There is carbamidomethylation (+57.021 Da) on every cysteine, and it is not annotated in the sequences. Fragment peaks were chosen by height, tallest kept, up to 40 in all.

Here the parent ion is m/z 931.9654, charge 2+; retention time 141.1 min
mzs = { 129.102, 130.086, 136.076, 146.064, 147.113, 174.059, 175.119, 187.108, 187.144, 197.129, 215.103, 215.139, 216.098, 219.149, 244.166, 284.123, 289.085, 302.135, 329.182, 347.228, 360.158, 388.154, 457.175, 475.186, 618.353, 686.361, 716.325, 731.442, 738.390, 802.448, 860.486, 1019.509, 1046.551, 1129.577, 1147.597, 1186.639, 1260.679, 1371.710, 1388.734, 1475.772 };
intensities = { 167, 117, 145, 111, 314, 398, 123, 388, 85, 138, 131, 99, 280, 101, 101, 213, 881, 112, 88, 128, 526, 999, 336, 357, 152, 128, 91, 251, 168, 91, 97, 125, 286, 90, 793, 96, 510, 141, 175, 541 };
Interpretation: (ac)-MDVSQLTDAELRDSLK, high, 99%
Modifications: acetylation on the N-terminus; Chemical formula: C77H131N21O30S; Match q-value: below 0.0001; Species: Caenorhabditis elegans; Observed mass: 1861.916 Da; Stretches of unproven order: D8-A9, R12-D13, S14-L15
Fragment ions: [(129.102, "y_1-H2O"), (130.086, "y_1-NH3"), (146.064, "a_1"), (147.113, "y_1"), (174.059, "b_1"), (187.108, "int(VS)"), (187.144, "int(LT-CO)"), (197.129, "int(LT-H2O)"), (215.103, "int(DV)"), (215.139, "int(LT)"), (216.098, "int(SQ)"), (284.123, "int(DVS-H2O)"), (289.085, "b_2"), (302.135, "int(DVS)"), (329.182, "int(SQL)"), (347.228, "y_3"), (360.158, "a_3"), (388.154, "b_3"), (457.175, "b_4-H2O"), (475.186, "b_4"), (618.353, "y_5"), (686.361, "y_12-NH3^2"), (716.325, "b_6"), (731.442, "y_6"), (738.390, "y_13^2"), (860.486, "y_7"), (1046.551, "y_9"), (1129.577, "y_10-H2O"), (1147.597, "y_10"), (1260.679, "y_11"), (1371.710, "y_12-NH3"), (1388.734, "y_12"), (1475.772, "y_13")]

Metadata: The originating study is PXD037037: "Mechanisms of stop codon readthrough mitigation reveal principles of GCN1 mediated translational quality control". Organisms in this study: Caenorhabditis elegans and Homo sapiens. Peptides were generated by digestion with trypsin. Instrument: Q Exactive HF, HCD.